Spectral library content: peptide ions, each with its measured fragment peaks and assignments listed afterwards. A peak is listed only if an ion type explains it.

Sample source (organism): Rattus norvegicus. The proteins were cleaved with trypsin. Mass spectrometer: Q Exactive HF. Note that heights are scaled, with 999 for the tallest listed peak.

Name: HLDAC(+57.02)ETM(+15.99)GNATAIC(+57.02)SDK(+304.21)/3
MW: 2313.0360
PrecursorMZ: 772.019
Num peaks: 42
110.0712 180 imm(H)
155.0815 39 internal-AT-H2O
173.0919 36 internal-AT
220.0750 48 internal-C(+57.02)S-CO
223.1553 105 a2
248.0699 41 internal-C(+57.02)S
251.1503 165 b2
305.2145 69 cleaved tag
319.1072 38 internal-M(+15.99)GN
348.1663 39 b3-H2O
366.1770 58 b3
398.2032 39 y4-H2O(2+)
437.2145 83 b4
451.3199 399 y1
564.2149 47 b10-H2O(2+)
566.3468 353 y2
597.2449 136 b5
653.3792 673 y3
726.2875 278 b6
795.3988 39 y4-H2O
796.3839 47 y4-NH3
809.3247 278 b7-H2O
813.4096 999 y4
827.3353 212 b7
910.3700 40 b8-CH4SO
926.4930 299 y5
956.3599 222 b8-H2O
974.3705 260 b8
997.5309 153 y6
1031.3936 178 b9
1081.4374 107 b10-CH4SO
1098.5791 59 y7
1145.4353 208 b10
1152.4739 124 b11-CH4SO
1198.4626 81 b11-H2O
1216.4736 517 b11
1299.5044 211 b12-H2O
1317.5195 111 b12
1324.5583 81 b13-CH4SO
1370.5436 109 b13-H2O
1388.5569 149 b13
1501.6428 37 b14
ID confidence: 0.99